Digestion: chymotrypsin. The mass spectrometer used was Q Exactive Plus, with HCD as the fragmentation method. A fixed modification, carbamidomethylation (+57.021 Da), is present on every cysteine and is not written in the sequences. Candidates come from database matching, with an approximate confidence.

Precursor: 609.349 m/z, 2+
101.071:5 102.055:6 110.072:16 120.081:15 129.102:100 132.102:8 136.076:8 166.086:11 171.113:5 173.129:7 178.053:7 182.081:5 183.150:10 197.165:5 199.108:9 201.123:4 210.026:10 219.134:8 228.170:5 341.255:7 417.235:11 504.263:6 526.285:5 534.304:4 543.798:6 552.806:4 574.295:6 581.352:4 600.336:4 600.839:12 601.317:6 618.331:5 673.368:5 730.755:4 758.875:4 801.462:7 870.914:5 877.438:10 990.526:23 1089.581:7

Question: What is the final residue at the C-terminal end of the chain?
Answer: It is leucine or isoleucine (L/I).

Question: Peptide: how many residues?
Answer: Number of residues: 11.

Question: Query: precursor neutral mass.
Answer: Neutral mass = 2 × (m/z − 1.00728) = 1216.683 Da.

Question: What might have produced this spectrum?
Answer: KVINKMSPTSL (confidence 99%)

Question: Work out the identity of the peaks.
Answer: 132.102 y(1), 201.123 y(2)-18, 219.134 y(2), 228.170 b(2), 341.255 b(3), 417.235 y(4), 504.263 y(5), 543.798 b(10)^2+, 600.336 precursor-18^2+, 600.839 precursor-17^2+, 801.462 b(7), 877.438 y(8), 990.526 y(9), 1089.581 y(10)

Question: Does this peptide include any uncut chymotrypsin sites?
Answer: Missed cleavages: none.

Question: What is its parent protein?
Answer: 3-hydroxyisobutyryl-CoA hydrolase, mitochondrial (HIBCH, Q6NVY1), residues 297 to 307.

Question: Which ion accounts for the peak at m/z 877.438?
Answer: Peak m/z 877.438 -> y(8): the last 8 residues (NKMSPTSL), charge 1+.